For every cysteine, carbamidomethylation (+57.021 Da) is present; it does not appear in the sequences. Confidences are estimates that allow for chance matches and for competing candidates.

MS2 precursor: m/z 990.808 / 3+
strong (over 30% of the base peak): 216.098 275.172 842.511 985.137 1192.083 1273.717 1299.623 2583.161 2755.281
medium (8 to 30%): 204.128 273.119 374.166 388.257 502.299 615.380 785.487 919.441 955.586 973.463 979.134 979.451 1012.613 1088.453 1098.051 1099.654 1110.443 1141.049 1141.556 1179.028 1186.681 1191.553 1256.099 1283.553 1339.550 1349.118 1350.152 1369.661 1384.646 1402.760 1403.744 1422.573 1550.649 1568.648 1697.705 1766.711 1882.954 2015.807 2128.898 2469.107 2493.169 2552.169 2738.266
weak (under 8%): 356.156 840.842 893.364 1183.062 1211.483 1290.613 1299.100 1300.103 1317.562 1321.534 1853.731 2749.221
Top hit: none found
Observed mass: 2969.402 Da

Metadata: Origin (species): Sordaria macrospora. Experimental condition: strain: R19027 (wild type); genotype: wild type; genome: PRJNA391581; material: mycelium; time: 7 days; medium: BMM liquid medium; method: trypsin digestion, pH 8. The digestion used trypsin.